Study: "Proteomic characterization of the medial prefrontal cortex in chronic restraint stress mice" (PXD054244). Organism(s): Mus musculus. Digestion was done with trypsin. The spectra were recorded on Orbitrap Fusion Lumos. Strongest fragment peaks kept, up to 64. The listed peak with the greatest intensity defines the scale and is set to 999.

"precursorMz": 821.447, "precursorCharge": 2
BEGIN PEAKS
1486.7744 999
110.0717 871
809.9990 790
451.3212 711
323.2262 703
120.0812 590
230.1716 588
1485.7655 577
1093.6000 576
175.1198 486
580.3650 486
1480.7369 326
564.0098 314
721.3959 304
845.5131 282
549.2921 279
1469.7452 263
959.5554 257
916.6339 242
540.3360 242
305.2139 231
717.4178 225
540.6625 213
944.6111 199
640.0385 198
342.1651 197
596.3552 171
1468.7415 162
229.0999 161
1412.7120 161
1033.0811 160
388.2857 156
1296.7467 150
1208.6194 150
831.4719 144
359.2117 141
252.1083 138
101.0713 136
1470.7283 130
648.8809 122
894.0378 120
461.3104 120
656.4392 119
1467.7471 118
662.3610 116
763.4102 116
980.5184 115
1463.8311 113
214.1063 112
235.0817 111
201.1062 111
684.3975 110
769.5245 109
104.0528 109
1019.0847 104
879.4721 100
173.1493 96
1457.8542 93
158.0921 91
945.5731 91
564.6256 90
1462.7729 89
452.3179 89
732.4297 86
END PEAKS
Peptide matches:
1. (tmtpro)-EDITSSAQFALR 90%
Mods: a TMTpro tag on the N-terminus
Calculated mass: 1640.8694 Da
Backbone bonds with an ion: 5 of 11
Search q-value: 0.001
Protein: Zinc finger RNA-binding protein (Zfr, O88532)
Location: 1008-1019
Observed mass: 1640.879 Da
Ion assignments: Imm-Q = 101.07, Imm-F = 120.08, y1-NH3 = 158.09, y1 = 175.12, tag ion = 305.21, b2 = 549.29, b3 = 662.36, b4 = 763.41, y8 = 879.47, y9 = 980.52, y10 = 1093.60, y11 = 1208.62, b11 = 1467.75, b11 isotope = 1468.74, b11 2nd isotope = 1469.75